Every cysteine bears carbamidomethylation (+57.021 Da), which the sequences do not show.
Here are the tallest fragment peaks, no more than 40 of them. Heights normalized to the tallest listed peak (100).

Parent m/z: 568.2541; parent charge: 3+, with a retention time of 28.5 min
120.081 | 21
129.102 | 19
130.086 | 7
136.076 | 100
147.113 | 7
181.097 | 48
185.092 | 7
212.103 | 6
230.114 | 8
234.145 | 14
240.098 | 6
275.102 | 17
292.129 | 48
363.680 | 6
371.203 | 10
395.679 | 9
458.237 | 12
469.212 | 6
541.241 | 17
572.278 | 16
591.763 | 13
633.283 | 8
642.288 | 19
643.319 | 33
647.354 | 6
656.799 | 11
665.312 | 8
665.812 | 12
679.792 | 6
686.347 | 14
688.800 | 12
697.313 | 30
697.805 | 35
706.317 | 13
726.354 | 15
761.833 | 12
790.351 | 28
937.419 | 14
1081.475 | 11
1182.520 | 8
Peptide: YQQTTGSFM(+15.99)ANSHSK [99%]
Modified residues: oxidation on M9
Elemental formula: C71H107N21O26S
Monoisotopic mass: 1701.7417 Da
Error: -0.7 ppm
Bonds covered: 12 of 14
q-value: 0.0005
Observed mass: 1701.740 Da
Residues the ladder does not order: Y1-Q2, G6-S7
Assignments: 120.08: imm(F) | 129.10: y1-H2O | 130.09: y1-NH3 | 136.08: imm(Y) | 147.11: y1 | 212.10: internal QT-H2O | 230.11: internal QT | 234.15: y2 | 275.10: b2-NH3 | 292.13: b2 | 363.68: y7-CH4SO++ | 371.20: y3 | 395.68: y7++ | 458.24: y4 | 469.21: y8++ | 541.24: y10++ | 572.28: y5 | 591.76: y11++ | 633.28: y12-H2O++ | 642.29: y12++ | 643.32: y6 | 697.31: y13-H2O++ | 697.81: y13-NH3++ | 706.32: y13++ | 726.35: y7-CH4SO | 761.83: y14-NH3++ | 790.35: y7 | 937.42: y8 | 1081.48: y10 | 1182.52: y11

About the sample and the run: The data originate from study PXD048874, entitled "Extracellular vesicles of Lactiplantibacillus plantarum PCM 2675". Sample conditions: organism: Lactiplantibacillus plantarum; strain: PCM 2675; material: extracellular vesicles; medium: MRS agar. Proteolysis: trypsin. MS instrument: Q Exactive HF.